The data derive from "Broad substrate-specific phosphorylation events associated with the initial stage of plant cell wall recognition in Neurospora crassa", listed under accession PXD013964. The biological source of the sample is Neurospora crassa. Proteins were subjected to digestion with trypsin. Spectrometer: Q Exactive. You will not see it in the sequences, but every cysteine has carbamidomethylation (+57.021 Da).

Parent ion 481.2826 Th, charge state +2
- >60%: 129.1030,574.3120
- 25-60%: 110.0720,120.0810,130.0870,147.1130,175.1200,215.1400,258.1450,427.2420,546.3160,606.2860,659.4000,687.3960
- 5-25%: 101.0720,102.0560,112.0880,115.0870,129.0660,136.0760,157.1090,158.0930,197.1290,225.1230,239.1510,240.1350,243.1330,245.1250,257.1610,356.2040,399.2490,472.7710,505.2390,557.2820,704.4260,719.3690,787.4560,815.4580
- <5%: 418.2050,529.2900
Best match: RAQAFLQK, probability 99%
PTMs: none | Precursor mass error: +0.2 ppm | Bonds covered: 5 of 7 | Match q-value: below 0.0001 | From protein: Pyruvate dehydrogenase X component (NCU00050, Q7RWS2) | Observed mass: 960.551 Da | Order not fixed by the main ion series: R1-Q3
Ions assigned: y_1 at 147.1130, b_3 at 356.2040, b_4 at 427.2420, b_5 at 574.3120, b_6 at 687.3960, b_7 at 815.4580, y_1-H2O at 129.1030, y_1-NH3 at 130.0870, y_2-H2O at 257.1610, y_2-NH3 at 258.1450, b_5-NH3 at 557.2820, a_4 at 399.2490, a_5 at 546.3160, a_6 at 659.4000, a_7 at 787.4560, prec-NH3²⁺ at 472.7710, immonium Q at 101.0720, immonium R-NH3 at 112.0880, immonium F at 120.0810